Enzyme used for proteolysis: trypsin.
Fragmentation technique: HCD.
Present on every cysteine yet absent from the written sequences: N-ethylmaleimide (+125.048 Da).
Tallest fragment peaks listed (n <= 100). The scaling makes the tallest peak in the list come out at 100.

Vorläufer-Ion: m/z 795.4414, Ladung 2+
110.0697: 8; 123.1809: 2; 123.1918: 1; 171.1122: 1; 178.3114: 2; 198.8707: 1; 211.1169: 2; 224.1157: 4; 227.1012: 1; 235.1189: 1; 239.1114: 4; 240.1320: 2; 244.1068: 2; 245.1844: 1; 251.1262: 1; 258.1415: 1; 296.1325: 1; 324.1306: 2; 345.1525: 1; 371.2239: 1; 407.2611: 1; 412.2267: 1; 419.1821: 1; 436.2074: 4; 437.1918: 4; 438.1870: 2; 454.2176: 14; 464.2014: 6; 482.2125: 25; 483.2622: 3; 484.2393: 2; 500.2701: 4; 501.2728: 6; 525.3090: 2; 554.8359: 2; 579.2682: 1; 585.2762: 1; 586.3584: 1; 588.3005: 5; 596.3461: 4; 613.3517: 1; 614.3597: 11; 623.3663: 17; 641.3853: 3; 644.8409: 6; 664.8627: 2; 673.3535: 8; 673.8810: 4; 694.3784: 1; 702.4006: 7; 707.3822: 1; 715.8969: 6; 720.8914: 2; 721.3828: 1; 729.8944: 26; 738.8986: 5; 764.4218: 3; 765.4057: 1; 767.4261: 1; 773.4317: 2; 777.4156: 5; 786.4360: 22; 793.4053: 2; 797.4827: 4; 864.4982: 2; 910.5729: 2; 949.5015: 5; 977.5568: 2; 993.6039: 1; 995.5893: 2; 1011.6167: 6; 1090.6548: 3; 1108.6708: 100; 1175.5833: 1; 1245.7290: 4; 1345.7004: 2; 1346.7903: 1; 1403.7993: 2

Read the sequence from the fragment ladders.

Since the precursor at m/z 795.4414 has charge 2+, its neutral mass is 1588.868 Da.

The y ladder begins at 19.018 (water plus a proton) and is read from the C-terminus:
y2 245.1844: +226.1666 = maybe L/I + L/I
y? 641.3853: +396.2009 = a stretch that the mass alone does not identify
y? 797.4827: +156.0974 = R
y? 910.5729: +113.0902 = L/I
y? 1011.6167: +101.0438 = T
y? 1108.6708: +97.0541 = P
y? 1245.7290: +137.0582 = H
y? 1346.7903: +101.0613 = T
y? 1403.7993: +57.0090 = G
Gap between the last y ion and the whole peptide (MH+): 186.08 = W

The b series is read from the N-terminus and starts from a proton (1.007):
b2 244.1068: +243.0995 = a gap (could be D + Q, or E + N, or G + W, in either order)
b3 345.1525: +101.0457 = T
b4 482.2125: +137.0600 = H
b5 579.2682: +97.0557 = P
b7 793.4053: +214.1371 = a gap (could be L/I + T, in either order)
b8 949.5015: +156.0962 = R
b10 1175.5833: +226.0818 = a gap (could be E + P, in either order)
b12 1345.7004: +170.1171 = a gap (could be A + V, or G + L/I, in either order)
MH+ less water exceeds the last b ion by 226.16, corresponding to maybe L/I + L/I

Result: WGTHPTLR[226.0818][170.1171][226.1666], incomplete where a mass is shown. Each L may be isoleucine.

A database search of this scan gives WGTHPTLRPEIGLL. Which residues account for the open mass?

226.0818 = PE (calculated 226.095)
170.1171 = IG (calculated 170.106)
226.1666 = LL (calculated 226.168)
The peptide's calculated mass is 1588.873 Da.

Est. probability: 0.99
Labelled peaks: 245.18: y2; 641.39: y6; 797.48: y7; 910.57: y8; 1011.62: y9; 1108.67: y10; 554.84: y10++; 1245.73: y11; 623.37: y11++; 1346.79: y12; 673.88: y12++; 1403.80: y13; 702.40: y13++; 244.11: b2; 345.15: b3; 482.21: b4; 579.27: b5; 793.41: b7; 949.50: b8; 1175.58: b10; 588.30: b10++; 644.84: b11++; 1345.70: b12; 673.35: b12++; 729.89: b13++; 993.60: y9-H2O; 1090.65: y10-H2O; 614.36: y11-H2O++; 464.20: b4-H2O; 720.89: b13-H2O++; 721.38: b13-NH3++; 454.22: a4; 765.41: a7; 786.44: precursor-H2O++; 171.11: int. IG; 211.12: int. TH-CO; 227.10: int. PE; 235.12: int. HP; 239.11: int. TH; 296.13: int. GTH; 110.07: imm. H